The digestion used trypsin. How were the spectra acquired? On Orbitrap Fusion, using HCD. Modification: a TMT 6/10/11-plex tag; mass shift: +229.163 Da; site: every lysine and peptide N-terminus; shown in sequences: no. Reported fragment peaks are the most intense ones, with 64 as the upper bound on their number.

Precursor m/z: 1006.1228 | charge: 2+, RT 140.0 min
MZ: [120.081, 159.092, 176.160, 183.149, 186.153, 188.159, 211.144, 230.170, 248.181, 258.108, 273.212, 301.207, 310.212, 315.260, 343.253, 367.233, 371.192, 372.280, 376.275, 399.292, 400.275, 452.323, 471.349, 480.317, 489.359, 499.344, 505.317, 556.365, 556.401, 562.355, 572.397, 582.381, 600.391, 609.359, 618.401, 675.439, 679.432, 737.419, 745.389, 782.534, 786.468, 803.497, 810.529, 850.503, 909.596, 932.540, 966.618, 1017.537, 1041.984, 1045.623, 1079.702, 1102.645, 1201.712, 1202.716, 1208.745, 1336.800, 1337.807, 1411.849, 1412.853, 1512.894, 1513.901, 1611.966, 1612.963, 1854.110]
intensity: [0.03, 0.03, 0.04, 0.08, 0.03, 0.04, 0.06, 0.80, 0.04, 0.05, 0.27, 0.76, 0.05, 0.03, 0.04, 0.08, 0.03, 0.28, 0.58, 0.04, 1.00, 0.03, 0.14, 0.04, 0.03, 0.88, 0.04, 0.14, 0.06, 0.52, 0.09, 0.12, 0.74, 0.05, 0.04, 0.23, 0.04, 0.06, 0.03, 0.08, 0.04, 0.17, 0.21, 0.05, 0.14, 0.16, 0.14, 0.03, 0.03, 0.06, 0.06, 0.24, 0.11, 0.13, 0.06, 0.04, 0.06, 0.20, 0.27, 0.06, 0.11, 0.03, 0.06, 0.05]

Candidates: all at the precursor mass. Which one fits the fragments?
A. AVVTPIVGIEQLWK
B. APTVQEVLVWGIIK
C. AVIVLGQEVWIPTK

A: AVVTPIVGIEQLWK. b and y ions matched to peaks: 21 for A, 3 for B and 5 for C.

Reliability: firm
Marked peaks:
400.275 → b(2)
499.344 → b(3)
230.170 → whole tag
301.207 → b(1)
600.391 → b(4)
376.275 → y(1)
562.355 → y(2)
372.280 → a(2)
1412.853 → y(10)+i
273.212 → a(1)
1102.645 → y(7)
675.439 → y(3)
810.529 → b(6)
1411.849 → y(10)
803.497 → y(4)
932.540 → y(5)
909.596 → b(7)
471.349 → a(3)
966.618 → b(8)
1202.716 → y(8)+i
582.381 → b(4)-H2O
1513.901 → y(11)+i
1201.712 → y(8)
572.397 → a(4)
782.534 → a(6)
183.149 → int(PI-CO)
367.233 → int(PIVG)
1208.745 → b(10)
1512.894 → y(11)
211.144 → int(PI)
1079.702 → b(9)
1045.623 → y(6)
1337.807 → b(11)+i
258.108 → int(EQ)
609.359 → int(PIVGIE)
310.212 → int(PIV)
480.317 → int(PIVGI)
786.468 → y(4)-NH3
1336.800 → b(11)
679.432 → b(5)-H2O
159.092 → imm. W
371.192 → int(IEQ)
1611.966 → y(12)